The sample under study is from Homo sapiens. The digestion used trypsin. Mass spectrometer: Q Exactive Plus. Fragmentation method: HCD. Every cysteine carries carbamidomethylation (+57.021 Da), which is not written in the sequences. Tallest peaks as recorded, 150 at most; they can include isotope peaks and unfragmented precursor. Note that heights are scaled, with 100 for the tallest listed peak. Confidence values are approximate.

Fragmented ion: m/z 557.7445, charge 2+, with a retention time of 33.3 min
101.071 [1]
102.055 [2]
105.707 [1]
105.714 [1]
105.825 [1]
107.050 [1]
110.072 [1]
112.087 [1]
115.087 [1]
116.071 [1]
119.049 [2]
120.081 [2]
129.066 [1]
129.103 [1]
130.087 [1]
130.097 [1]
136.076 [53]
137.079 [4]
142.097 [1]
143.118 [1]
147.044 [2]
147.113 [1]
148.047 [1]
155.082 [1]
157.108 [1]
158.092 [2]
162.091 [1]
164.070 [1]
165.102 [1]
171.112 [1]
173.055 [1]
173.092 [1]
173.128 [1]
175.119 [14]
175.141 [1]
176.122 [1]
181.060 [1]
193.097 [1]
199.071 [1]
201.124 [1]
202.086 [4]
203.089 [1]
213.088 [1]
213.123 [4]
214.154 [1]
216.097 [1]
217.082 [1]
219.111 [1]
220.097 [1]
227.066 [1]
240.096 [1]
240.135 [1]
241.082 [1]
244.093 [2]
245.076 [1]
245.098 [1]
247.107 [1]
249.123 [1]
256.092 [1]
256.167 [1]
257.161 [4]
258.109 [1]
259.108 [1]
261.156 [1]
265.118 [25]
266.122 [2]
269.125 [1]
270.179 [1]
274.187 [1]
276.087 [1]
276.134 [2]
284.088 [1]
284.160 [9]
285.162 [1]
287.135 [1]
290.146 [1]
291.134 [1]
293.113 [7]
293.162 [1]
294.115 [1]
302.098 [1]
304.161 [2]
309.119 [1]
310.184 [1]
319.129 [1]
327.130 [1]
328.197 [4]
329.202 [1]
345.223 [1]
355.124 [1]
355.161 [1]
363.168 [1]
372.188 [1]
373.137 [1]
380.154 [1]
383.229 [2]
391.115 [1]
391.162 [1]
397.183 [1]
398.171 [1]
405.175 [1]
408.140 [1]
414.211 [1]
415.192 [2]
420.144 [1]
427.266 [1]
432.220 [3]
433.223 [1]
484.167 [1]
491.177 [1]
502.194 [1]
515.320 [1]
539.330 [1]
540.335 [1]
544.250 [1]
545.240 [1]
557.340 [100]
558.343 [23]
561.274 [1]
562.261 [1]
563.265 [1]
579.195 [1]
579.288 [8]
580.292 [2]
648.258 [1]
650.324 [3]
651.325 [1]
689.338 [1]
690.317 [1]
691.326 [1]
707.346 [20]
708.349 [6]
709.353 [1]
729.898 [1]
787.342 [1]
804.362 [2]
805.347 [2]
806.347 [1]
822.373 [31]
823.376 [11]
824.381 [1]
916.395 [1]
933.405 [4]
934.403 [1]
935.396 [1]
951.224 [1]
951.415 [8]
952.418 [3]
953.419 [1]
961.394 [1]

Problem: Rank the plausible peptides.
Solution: YEN(deam)GAFQER [firm, 99%]

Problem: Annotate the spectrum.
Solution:
101.071 → Q immonium
102.055 → E immonium
112.087 → R-17 immonium
120.081 → F immonium
129.066 → int. GA
136.076 → Y immonium
137.079 → Y immonium iso1
157.108 → y1-18
158.092 → y1-17
173.055 → int. N(deam)G
175.119 → y1
176.122 → y1 iso1
217.082 → int. EN(deam)-28
219.111 → int. AF
227.066 → int. EN(deam)-18
240.096 → int. QE-18
244.093 → int. N(deam)GA
245.076 → int. EN(deam)
245.098 → int. N(deam)GA iso1
258.109 → int. QE
265.118 → a2
266.122 → a2 iso1
276.134 → int. FQ
284.088 → int. EN(deam)G-18
287.135 → y2-17
290.146 → y4^2+
293.113 → b2
294.115 → b2 iso1
302.098 → int. EN(deam)G
304.161 → y2
373.137 → int. EN(deam)GA
391.115 → b3-17
391.162 → int. N(deam)GAF
405.175 → int. FQE
408.140 → b3
414.211 → y3-18
415.192 → y3-17
432.220 → y3
433.223 → y3 iso1
561.274 → y4-18
562.261 → y4-17
563.265 → y4-17 iso1
579.288 → y4
580.292 → y4 iso1
650.324 → y5
651.325 → y5 iso1
689.338 → y6-18
690.317 → y6-17
691.326 → y6-17 iso1
707.346 → y6
708.349 → y6 iso1
709.353 → y6 iso2
804.362 → y7-18
805.347 → y7-17
806.347 → y7-17 iso1
822.373 → y7
823.376 → y7 iso1
824.381 → y7 iso2
933.405 → y8-18
934.403 → y8-18 iso1
951.415 → y8
952.418 → y8 iso1
953.419 → y8 iso2

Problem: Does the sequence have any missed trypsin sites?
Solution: No missed sites.

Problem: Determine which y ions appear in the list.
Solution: y1, y2, y3, y4, y5, y6, y7 and y8.

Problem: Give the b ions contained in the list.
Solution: b2 and b3.